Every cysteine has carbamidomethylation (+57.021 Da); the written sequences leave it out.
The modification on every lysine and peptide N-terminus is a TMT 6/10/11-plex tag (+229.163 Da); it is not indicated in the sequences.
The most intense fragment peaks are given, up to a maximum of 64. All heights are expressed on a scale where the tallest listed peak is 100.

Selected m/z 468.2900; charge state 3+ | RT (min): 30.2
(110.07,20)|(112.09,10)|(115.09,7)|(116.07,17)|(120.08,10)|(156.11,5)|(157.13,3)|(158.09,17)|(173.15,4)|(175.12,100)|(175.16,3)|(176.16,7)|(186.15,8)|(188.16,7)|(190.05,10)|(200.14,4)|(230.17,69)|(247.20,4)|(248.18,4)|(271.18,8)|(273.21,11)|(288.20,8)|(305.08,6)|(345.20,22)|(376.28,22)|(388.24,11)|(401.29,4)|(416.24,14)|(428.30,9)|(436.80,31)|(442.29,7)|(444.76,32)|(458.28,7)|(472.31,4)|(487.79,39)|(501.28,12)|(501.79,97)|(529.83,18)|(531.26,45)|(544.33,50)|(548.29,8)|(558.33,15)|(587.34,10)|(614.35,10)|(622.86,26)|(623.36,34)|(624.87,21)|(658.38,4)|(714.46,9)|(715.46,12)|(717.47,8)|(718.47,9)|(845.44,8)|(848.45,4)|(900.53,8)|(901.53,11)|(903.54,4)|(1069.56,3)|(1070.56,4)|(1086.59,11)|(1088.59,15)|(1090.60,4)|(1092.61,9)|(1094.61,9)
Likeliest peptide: DADKNIIR, high, 90%
Matched intensity: 55%
Organism: Mus musculus
Measured neutral mass: 1401.848 Da
Peak assignments:
(110.07,20) [?]|(112.09,10) [immonium R-17]|(115.09,7) [?]|(116.07,17) [?]|(120.08,10) [?]|(156.11,5) [?]|(157.13,3) [?]|(158.09,17) [y1-17]|(173.15,4) [?]|(175.12,100) [y1]|(175.16,3) [?]|(176.16,7) [?]|(186.15,8) [?]|(188.16,7) [?]|(190.05,10) [?]|(200.14,4) [?]|(230.17,69) [cleaved tag]|(247.20,4) [?]|(248.18,4) [?]|(271.18,8) [y2-17]|(273.21,11) [?]|(288.20,8) [y2]|(305.08,6) [?]|(345.20,22) [b1]|(376.28,22) [?]|(388.24,11) [a2]|(401.29,4) [y3]|(416.24,14) [b2]|(428.30,9) [?]|(436.80,31) [y5^2]|(442.29,7) [?]|(444.76,32) [b4^2]|(458.28,7) [?]|(472.31,4) [internal KN]|(487.79,39) [?]|(501.28,12) [?]|(501.79,97) [b5^2]|(529.83,18) [y7^2]|(531.26,45) [b3]|(544.33,50) [internal ADK]|(548.29,8) [?]|(558.33,15) [b6^2]|(587.34,10) [?]|(614.35,10) [?]|(622.86,26) [?]|(623.36,34) [?]|(624.87,21) [?]|(658.38,4) [internal ADKN]|(714.46,9) [?]|(715.46,12) [?]|(717.47,8) [?]|(718.47,9) [?]|(845.44,8) [?]|(848.45,4) [?]|(900.53,8) [?]|(901.53,11) [?]|(903.54,4) [?]|(1069.56,3) [?]|(1070.56,4) [?]|(1086.59,11) [?]|(1088.59,15) [?]|(1090.60,4) [?]|(1092.61,9) [?]|(1094.61,9) [?]

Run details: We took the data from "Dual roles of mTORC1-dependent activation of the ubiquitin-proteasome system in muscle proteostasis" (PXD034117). The sample is from Mus musculus. Sample conditions: material: skeletal muscle. The peptides come from proteins digested with trypsin. These spectra were measured on Q Exactive HF.